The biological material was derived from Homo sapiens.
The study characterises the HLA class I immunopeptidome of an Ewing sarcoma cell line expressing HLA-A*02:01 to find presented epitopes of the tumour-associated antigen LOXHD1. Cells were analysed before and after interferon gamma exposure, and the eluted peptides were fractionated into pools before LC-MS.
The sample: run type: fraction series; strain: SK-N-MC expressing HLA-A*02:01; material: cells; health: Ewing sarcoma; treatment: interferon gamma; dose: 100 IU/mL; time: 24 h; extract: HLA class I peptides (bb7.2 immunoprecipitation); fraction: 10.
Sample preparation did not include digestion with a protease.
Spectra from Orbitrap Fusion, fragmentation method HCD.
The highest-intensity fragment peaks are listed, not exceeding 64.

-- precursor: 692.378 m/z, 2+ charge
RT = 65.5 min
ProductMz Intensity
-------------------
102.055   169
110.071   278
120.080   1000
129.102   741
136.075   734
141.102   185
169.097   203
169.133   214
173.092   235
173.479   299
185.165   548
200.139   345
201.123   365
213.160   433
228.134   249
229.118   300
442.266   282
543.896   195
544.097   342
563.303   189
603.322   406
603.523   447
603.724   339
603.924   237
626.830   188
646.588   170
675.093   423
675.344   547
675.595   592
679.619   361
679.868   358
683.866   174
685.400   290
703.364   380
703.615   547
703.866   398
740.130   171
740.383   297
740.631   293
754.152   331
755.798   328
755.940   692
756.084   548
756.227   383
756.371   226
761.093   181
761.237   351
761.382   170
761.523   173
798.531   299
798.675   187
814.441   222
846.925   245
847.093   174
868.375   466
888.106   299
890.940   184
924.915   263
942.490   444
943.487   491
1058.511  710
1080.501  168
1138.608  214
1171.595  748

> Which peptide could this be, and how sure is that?
  VLLDEESRPVNL (0.99)

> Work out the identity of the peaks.
m/z 442.266: y4
m/z 685.400: y6 +SR
m/z 814.441: y7 +E
m/z 943.487: y8 +E
m/z 1058.511: y9 +D
m/z 1171.595: y10 +L
m/z 213.160: b2 +VL
m/z 942.490: b8
m/z 1138.608: b10 +PV
m/z 626.830: b11^2 +N
m/z 228.134: y2-H2O
m/z 229.118: y2-NH3
m/z 185.165: a2
m/z 683.866: parent-NH3^2
m/z 102.055: E immonium